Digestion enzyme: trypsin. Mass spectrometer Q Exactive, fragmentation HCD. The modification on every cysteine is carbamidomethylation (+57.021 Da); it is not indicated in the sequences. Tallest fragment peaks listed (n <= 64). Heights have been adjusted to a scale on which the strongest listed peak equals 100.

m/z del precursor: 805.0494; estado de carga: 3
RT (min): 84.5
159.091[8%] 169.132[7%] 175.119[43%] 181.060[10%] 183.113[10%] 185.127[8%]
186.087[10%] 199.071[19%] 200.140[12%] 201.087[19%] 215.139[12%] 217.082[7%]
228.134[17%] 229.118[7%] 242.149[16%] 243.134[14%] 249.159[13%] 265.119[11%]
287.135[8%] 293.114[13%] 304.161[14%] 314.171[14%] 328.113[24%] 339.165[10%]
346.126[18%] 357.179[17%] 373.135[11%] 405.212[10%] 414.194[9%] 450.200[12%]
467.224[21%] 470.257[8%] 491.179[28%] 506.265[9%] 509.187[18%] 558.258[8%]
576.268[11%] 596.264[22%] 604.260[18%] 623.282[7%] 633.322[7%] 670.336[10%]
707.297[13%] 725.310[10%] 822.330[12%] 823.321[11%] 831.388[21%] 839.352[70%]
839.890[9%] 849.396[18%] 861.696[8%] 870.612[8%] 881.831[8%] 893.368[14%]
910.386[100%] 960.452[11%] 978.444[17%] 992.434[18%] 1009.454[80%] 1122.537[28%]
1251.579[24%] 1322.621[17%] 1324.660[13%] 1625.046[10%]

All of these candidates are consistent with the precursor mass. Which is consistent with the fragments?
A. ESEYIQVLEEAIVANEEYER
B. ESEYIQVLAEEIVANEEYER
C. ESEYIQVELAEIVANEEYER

Candidate C.

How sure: 99%
Peak annotations: 175.119 = y_1, 185.127 = internal LA, 186.087 = internal AN, 199.071 = b_2-H2O, 200.140 = internal QV-CO, 201.087 = internal AE, 215.139 = internal EL-CO, 217.082 = b_2, 228.134 = internal QV, 229.118 = internal VE, 242.149 = internal IQ, 243.134 = internal EL, 265.119 = internal EY-CO, 287.135 = y_2-NH3, 293.114 = internal EY, 304.161 = y_2, 314.171 = internal ELA, 328.113 = b_3-H2O, 339.165 = internal QVE-H2O, 346.126 = b_3, 357.179 = internal QVE, 373.135 = internal NEE, 405.212 = internal YIQ, 450.200 = y_3-NH3, 467.224 = y_3, 470.257 = internal IQVE, 491.179 = b_4-H2O, 509.187 = b_4, 596.264 = y_4, 604.260 = b_5-H2O, 707.297 = y_5-H2O, 725.310 = y_5, 822.330 = y_6-NH3, 831.388 = b_7-H2O, 839.352 = y_6, 849.396 = b_7, 893.368 = y_7-NH3, 910.386 = y_7, 978.444 = b_8, 992.434 = y_8-NH3, 1009.454 = y_8, 1122.537 = y_9, 1251.579 = y_10, 1322.621 = y_11